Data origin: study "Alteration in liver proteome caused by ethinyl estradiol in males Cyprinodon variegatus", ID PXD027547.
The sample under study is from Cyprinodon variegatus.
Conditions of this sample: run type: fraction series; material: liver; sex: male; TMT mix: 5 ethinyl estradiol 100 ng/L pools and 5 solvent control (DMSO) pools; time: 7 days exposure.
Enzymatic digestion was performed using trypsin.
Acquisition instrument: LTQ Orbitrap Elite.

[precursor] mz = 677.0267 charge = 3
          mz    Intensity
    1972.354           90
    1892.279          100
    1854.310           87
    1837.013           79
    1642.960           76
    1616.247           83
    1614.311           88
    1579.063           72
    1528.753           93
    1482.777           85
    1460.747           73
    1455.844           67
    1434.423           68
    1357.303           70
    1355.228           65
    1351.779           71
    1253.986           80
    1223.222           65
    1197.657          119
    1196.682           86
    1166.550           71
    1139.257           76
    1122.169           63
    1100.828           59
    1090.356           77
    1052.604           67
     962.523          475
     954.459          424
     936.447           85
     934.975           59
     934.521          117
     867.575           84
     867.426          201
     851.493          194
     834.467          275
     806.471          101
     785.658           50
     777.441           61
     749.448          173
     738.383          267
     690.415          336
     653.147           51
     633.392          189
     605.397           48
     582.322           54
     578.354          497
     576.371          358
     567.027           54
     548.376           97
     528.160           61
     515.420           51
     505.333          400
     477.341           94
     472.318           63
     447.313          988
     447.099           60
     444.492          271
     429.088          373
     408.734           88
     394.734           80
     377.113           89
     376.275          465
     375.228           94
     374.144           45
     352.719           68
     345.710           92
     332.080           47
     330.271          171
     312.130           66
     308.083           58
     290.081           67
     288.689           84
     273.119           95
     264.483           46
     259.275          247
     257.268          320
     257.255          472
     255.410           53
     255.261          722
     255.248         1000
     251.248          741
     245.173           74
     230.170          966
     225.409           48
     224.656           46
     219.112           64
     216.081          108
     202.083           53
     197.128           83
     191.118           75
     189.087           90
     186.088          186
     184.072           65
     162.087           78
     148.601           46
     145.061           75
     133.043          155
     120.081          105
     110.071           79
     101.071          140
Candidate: K[+229.1629]FAGGSGQISEC[+57.0215]MAK[+229.1629] - near certain
Formula: C81[13C]8H147N21[15N]2O26S2; Monoisotopic mass: 2028.0538 Da; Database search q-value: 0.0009; Source protein: Amine oxidase (A0A3Q2DHG4); Species: Cyprinodon variegatus; Measured neutral mass: 2028.058 Da; Residues the ladder does not order: K1-F2
Matched peaks:
376.28,y1
447.31,y2
578.35,y3
738.38,y4
867.43,y5
954.46,y6
505.33,b2
576.37,b3
288.69,b3++
633.39,b4
690.42,b5
345.71,b5++
777.44,b6
834.47,b7
962.52,b8
936.45,y6-H2O
408.73,b7-H2O++
330.27,a1
477.34,a2
548.38,a3
605.40,a4
749.45,a6
806.47,a7
184.07,internal GGS-H2O
186.09,internal AGG
202.08,internal GGS
273.12,internal SGQ
377.11,internal SEC[+57.0215]
101.07,immonium Q
120.08,immonium F
133.04,immonium C(cam)
230.17,whole tag